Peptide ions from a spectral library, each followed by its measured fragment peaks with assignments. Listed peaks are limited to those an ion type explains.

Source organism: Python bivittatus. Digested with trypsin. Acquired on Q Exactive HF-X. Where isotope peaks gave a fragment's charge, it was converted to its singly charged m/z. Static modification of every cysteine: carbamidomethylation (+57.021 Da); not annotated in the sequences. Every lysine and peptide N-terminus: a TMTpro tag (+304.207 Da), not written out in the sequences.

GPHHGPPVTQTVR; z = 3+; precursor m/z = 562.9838
110.072 100 H immonium
112.087 4 R-NH3 immonium
155.081 3 int(GP)
167.093 3 int(HG-CO)
175.119 14 y1
195.088 13 int(HG)
298.677 5 b3²⁺
305.214 4 intact tag
362.235 15 b1
367.206 5 b4²⁺
400.736 4 y7²⁺
444.244 5 b6²⁺
459.289 3 b2
568.353 32 a3
596.347 58 b3
604.341 8 y5
703.409 5 y6
705.411 17 a4
733.405 6 b4
790.427 24 b5
800.462 31 y7
880.489 4 y8-NH3
897.514 68 y8
937.510 5 y9-NH3
954.536 77 y9
1091.593 19 y10
Est. probability: 99%

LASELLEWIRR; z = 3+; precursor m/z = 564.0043
112.087 4 R-NH3 immonium
159.092 5 W immonium
175.119 35 y1
305.213 3 intact tag
418.298 6 b1
427.278 3 y3-NH3
489.336 7 b2
558.358 3 b3-H2O
576.368 8 b3
613.357 9 y4-NH3
630.383 20 y4
677.415 3 a4
705.410 31 b4
742.400 12 y5-NH3
818.495 16 b5
855.484 11 y6-NH3
872.510 7 y6
968.569 4 y7-NH3
985.594 13 y7
1060.621 4 b7
1184.642 7 y9-NH3
1201.667 3 y9
1255.680 12 y10-NH3
1272.705 11 y10
1515.882 6 b10
1689.996 100 precursor
Est. probability: 99%